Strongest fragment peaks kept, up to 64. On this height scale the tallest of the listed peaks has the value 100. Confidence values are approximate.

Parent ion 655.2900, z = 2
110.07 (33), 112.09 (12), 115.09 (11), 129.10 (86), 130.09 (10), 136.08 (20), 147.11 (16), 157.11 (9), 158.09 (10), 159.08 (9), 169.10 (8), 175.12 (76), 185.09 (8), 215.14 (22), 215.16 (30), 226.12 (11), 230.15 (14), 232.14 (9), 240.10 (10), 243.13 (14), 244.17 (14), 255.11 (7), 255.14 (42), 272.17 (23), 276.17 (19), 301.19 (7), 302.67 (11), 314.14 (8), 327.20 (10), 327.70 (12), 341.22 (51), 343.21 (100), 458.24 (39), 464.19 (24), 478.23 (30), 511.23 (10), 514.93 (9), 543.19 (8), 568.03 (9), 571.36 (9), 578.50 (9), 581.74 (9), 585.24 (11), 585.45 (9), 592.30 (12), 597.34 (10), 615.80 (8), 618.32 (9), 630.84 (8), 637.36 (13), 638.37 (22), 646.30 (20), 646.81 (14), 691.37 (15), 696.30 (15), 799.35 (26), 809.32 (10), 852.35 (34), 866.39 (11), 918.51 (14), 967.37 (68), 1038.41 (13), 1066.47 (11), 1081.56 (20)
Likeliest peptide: (pyro)-QQDRPEDDAPR [firm, 99%]
Modified residues: cyclisation to pyroglutamate on the N-terminus
Monoisotopic mass: 1308.5695 Da
From protein: CBF1-interacting co-repressor CIR N-terminal domain-containing protein (LOC100836983, I1I8B2)
Protein's organism: Brachypodium distachyon
Observed mass: 1308.565 Da
Stretches of unproven order: Q1-Q2, P5-D7
Matched peaks: 175.12 -> y_1, 272.17 -> y_2, 343.21 -> y_3, 458.24 -> y_4, 799.35 -> y_7, 478.23 -> y_8^2, 240.10 -> b_2, 511.23 -> b_4, 852.35 -> b_7, 967.37 -> b_8, 1038.41 -> b_9, 157.11 -> y_1-18, 158.09 -> y_1-17, 255.14 -> y_2-17, 169.10 -> AP internal, 112.09 -> imm. R-17

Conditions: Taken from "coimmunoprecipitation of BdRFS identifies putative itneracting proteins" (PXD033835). Sampled organism(s): Brachypodium distachyon. The enzyme used for digestion was trypsin. Setup: Q Exactive HF, HCD.